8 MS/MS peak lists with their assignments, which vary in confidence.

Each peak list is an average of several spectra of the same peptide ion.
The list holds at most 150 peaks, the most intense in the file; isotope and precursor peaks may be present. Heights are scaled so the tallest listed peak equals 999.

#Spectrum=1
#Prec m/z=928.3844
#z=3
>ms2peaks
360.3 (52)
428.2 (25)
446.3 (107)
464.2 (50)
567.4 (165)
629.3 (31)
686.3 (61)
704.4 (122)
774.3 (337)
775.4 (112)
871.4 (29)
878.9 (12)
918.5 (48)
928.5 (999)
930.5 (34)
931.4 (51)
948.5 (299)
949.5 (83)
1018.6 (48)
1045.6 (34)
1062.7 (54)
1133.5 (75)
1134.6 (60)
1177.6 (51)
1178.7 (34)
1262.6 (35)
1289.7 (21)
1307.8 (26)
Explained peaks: {"446.3": "y6", "704.4": "y9", "948.5": "y11", "1177.6": "y13", "774.3": "b6", "871.4": "b7", "1018.6": "b8", "1133.5": "b9", "567.4": "b9^2+", "1262.6": "b10", "918.5": "b16^2+", "428.2": "y6-H2O", "930.5": "y11-H2O", "931.4": "y11-NH3", "1045.6": "y12-NH3", "1289.7": "y14-NH3", "775.4": "b6 M+1", "949.5": "y11 M+1", "1134.6": "b9 M+1", "1178.7": "y13 M+1"}
First choice: [Acetyl]-MHHDPNPFDEGSAEDNPFSNGGAGGGK
How sure: 0.90
Elemental formula: C116H163N35O44S
Bond coverage: 9 of 26

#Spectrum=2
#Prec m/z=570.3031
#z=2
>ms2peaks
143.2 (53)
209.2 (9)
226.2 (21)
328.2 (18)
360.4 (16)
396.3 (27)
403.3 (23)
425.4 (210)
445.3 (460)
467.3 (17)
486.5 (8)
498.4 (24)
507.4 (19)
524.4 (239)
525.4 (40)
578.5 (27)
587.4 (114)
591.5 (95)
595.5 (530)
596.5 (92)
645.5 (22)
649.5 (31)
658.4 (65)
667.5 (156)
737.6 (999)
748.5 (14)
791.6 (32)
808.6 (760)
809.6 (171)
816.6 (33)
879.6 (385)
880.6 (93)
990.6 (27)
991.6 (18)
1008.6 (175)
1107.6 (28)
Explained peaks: {"425.4": "y3", "524.4": "y4", "595.5": "y5", "737.6": "y7", "808.6": "y8", "879.6": "y9", "1008.6": "y10", "403.3": "b4", "578.5": "y5-NH3", "649.5": "y6-NH3", "791.6": "y8-NH3", "990.6": "y10-H2O", "525.4": "y4 M+1", "596.5": "y5 M+1", "809.6": "y8 M+1", "880.6": "y9 M+1"}
First choice: MEAAAAAVLHR
How sure: 0.99
Elemental formula: C48H82N16O14S
Bond coverage: 7 of 10

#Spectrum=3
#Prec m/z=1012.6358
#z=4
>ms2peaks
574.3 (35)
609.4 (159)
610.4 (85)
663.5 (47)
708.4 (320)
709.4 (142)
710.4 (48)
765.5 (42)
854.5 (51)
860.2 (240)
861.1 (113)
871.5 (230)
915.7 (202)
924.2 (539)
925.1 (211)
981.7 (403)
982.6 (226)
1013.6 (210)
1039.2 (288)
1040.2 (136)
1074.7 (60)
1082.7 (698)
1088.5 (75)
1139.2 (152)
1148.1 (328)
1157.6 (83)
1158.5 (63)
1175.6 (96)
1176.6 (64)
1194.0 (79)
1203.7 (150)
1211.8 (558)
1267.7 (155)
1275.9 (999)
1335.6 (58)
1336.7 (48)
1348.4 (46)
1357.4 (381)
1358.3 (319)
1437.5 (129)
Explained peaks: {"860.2": "y13^2+", "924.2": "y14^2+", "1039.2": "y16^2+", "1082.7": "y17^2+", "1211.8": "y19^2+", "1275.9": "y21^2+", "1357.4": "y22^2+", "1437.5": "y23^2+", "609.4": "b5", "708.4": "b6", "871.5": "b7", "1088.5": "b9", "1175.6": "b10", "1335.6": "b11", "663.5": "y5-NH3", "1267.7": "y10-NH3", "854.5": "b7-NH3", "1157.6": "b10-H2O", "981.7": "y15^2+ or y24-H2O^3+", "709.4": "b6 M+1", "1176.6": "b10 M+1", "1336.7": "b11 M+1"}
First choice: LDHNEVYC[Carbamidomethyl]GSC[Carbamidomethyl]YGAEESDDQC[Carbamidomethyl]C[Carbamidomethyl]NSC[Carbamidomethyl]EEVRDAYR
How sure: 0.90
Elemental formula: C159H235N49O66S5
Bond coverage: 12 of 32

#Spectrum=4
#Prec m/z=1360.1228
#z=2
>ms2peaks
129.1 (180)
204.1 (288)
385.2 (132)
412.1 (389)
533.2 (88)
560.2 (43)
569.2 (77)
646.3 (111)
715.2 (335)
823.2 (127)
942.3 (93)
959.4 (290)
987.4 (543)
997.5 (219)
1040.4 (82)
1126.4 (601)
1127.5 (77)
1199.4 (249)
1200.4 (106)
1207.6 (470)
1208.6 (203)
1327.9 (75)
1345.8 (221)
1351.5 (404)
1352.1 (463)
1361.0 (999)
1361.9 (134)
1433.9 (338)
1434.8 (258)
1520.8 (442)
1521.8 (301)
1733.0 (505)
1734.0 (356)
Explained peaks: {"385.2": "y3", "997.5": "y8", "1207.6": "y10", "1433.9": "y12", "1520.8": "y13", "1733.0": "y15", "987.4": "b9", "1199.4": "b11", "823.2": "b8-NH3", "959.4": "a9", "1351.5": "prec-H2O^2+", "1200.4": "b11 M+1", "1208.6": "y10 M+1", "1434.8": "y12 M+1", "1521.8": "y13 M+1", "1734.0": "y15 M+1"}
First choice: NDNSHGTNFPDSPEPIYGTQYLPR
How sure: 0.90
Elemental formula: C119H171N33O41
Bond coverage: 6 of 23
Taxon: Zea mays

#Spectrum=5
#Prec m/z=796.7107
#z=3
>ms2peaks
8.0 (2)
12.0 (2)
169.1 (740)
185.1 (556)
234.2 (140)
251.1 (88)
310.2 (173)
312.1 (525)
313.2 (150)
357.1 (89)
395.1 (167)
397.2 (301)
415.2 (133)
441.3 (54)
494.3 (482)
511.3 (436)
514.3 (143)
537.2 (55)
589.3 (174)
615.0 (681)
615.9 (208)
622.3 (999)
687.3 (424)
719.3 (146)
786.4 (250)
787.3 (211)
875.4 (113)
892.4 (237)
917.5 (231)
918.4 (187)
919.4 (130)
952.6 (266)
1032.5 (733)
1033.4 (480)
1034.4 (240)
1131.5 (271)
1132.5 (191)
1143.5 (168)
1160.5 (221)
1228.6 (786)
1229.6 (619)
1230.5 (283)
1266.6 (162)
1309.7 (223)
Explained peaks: {"310.2": "y2", "687.3": "y5", "786.4": "y6", "917.5": "y7", "1032.5": "y8", "1131.5": "y9", "1228.6": "y10", "615.0": "y10^2+", "357.1": "b3", "494.3": "b4", "622.3": "b5", "312.1": "b5^2+", "719.3": "b6", "1160.5": "b11", "1143.5": "b11-NH3", "875.4": "y16-NH3^2+ or y16-H2O^2+", "892.4": "b17-NH3^2+ or b17-H2O^2+", "1033.4": "y8 M+1", "1132.5": "y9 M+1", "1229.6": "y10 M+1"}
First choice: LNEHQPN[Deamidated]GPATPVDMVVDYYK
How sure: 0.98
Elemental formula: C106H158N26O35S
Bond coverage: 11 of 20
Taxon: Zea mays

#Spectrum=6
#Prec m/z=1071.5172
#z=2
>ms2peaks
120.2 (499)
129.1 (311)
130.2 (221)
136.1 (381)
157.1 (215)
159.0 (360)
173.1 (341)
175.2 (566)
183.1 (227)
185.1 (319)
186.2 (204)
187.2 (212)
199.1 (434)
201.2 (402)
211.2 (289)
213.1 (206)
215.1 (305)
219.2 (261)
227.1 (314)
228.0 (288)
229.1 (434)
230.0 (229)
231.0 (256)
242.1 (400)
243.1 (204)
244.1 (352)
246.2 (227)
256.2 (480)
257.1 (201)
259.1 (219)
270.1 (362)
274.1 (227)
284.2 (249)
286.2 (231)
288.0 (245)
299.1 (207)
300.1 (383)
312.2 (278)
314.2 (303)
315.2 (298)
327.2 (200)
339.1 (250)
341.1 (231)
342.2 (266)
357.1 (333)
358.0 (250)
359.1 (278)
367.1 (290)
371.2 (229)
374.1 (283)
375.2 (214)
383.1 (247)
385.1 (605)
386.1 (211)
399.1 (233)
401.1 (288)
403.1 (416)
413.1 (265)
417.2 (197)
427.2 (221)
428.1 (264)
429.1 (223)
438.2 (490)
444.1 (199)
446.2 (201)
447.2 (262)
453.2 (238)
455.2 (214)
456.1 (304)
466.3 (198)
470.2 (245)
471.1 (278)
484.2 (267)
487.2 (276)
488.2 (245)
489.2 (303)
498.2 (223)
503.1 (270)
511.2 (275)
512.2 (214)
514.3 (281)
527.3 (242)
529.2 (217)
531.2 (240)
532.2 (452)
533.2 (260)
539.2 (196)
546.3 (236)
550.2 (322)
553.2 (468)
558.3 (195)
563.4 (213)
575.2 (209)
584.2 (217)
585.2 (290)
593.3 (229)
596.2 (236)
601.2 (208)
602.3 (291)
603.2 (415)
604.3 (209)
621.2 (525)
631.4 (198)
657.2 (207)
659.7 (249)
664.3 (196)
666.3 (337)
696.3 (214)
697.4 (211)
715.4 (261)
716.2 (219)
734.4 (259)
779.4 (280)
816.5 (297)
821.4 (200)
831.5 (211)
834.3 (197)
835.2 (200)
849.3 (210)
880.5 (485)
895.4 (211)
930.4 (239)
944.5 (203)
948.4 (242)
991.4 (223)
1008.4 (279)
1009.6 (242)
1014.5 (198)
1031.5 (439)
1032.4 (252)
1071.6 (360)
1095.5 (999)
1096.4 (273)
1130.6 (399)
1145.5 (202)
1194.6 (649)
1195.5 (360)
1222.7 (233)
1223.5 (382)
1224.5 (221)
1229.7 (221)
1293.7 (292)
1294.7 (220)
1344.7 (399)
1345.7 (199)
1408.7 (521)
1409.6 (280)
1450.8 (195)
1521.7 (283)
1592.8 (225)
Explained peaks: {"438.2": "y4", "553.2": "y5", "666.3": "y6", "779.4": "y7", "880.5": "y8", "1008.4": "y9", "1095.5": "y10", "1194.6": "y11", "1293.7": "y12", "1408.7": "y13", "1521.7": "y14", "1592.8": "y15", "173.1": "b2", "274.1": "b3", "403.1": "b4", "550.2": "b5", "621.2": "b6", "734.4": "b7", "849.3": "b8", "948.4": "b9", "129.1": "y1-H2O", "256.2": "b3-H2O", "385.1": "b4-H2O", "532.2": "b5-H2O", "603.2": "b6-H2O", "930.4": "b9-H2O", "246.2": "a3", "593.3": "a6", "821.4": "a8", "120.2": "immonium F", "1096.4": "y10 M+1", "1195.5": "y11 M+1", "1294.7": "y12 M+1", "1409.6": "y13 M+1"}
First choice: N[Deamidated]GTEFALDVVSQTLLDM[Oxidation]GSK
How sure: 0.99
Elemental formula: C91H148N22O35S
Bond coverage: 15 of 19

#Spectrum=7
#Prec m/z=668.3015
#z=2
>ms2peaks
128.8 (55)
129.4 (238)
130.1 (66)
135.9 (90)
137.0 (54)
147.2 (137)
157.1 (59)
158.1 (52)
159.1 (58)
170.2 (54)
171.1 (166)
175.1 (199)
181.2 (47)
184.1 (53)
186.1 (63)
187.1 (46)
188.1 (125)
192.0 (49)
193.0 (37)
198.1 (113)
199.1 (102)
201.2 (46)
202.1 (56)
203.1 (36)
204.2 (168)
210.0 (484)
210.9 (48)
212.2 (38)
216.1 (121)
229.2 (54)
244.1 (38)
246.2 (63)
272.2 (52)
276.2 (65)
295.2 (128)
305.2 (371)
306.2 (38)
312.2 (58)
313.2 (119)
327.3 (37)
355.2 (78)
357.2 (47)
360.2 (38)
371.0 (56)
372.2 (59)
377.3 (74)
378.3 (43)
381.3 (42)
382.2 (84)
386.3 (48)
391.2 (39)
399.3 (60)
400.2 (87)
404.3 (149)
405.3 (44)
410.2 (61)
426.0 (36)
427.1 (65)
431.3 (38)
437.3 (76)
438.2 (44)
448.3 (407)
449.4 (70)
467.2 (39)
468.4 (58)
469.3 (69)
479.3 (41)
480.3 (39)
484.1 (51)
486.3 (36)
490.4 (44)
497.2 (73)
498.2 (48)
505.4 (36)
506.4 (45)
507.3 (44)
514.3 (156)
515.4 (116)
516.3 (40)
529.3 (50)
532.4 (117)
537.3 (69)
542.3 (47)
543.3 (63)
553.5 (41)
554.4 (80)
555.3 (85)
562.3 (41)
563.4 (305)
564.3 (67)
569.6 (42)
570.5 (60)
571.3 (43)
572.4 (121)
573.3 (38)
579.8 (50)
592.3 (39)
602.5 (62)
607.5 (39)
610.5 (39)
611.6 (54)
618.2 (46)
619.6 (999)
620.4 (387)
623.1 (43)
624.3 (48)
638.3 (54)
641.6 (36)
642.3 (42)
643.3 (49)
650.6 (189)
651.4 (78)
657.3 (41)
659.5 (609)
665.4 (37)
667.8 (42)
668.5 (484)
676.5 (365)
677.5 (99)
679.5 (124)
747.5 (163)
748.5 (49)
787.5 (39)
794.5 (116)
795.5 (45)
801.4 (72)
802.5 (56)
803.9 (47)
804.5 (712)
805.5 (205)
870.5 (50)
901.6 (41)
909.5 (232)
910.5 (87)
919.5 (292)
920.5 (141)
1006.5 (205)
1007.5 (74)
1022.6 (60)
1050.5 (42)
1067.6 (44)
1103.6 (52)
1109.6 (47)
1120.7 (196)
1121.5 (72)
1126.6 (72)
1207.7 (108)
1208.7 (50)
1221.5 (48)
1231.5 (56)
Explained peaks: {"175.1": "y1", "246.2": "y2", "377.3": "y3", "448.3": "y4", "563.4": "y5", "676.5": "y6", "747.5": "y7", "804.5": "y8", "919.5": "y9", "1006.5": "y10", "1120.7": "y11", "1207.7": "y12", "216.1": "b2", "532.4": "b5", "229.2": "y2-NH3", "360.2": "y3-NH3", "431.3": "y4-NH3", "787.5": "y8-NH3", "1103.6": "y11-NH3", "198.1": "b2-H2O", "312.2": "b3-H2O", "313.2": "b3-NH3", "399.3": "b4-H2O", "400.2": "b4-NH3", "514.3": "b5-H2O", "572.4": "b6-NH3", "642.3": "b7-H2O", "870.5": "b9-H2O", "188.1": "a2", "659.5": "prec-H2O^2+", "449.4": "y4 M+1", "564.3": "y5 M+1", "573.3": "b6-NH3 M+1", "677.5": "y6 M+1", "748.5": "y7 M+1", "805.5": "y8 M+1", "920.5": "y9 M+1", "1007.5": "y10 M+1", "1121.5": "y11 M+1", "1208.7": "y12 M+1"}
First choice: QSNSDGALDAMAR
How sure: 0.99
Elemental formula: C51H86N18O22S
Bond coverage: 12 of 12

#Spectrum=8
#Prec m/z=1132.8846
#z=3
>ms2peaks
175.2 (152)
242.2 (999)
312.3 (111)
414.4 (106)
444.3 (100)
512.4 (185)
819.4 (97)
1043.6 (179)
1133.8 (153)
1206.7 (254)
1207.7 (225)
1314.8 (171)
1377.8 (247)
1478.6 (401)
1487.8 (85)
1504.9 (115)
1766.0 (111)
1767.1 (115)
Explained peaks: {"414.4": "y4", "1043.6": "y9", "1206.7": "y10", "1504.9": "y13", "1766.0": "y15", "1478.6": "y26^2+", "242.2": "b2", "1487.8": "y13-NH3", "1207.7": "y10 M+1", "1767.1": "y15 M+1"}
First choice: LQVTPGAAFTEC[Carbamidomethyl]NELNFQGLYMYHTPLGPK
How sure: 0.60
Other candidates: anything else [0.40]

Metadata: Sample species: Zea mays. Acquired with HCD fragmentation. Fragment masses are of low resolution, good to about 0.5 m/z.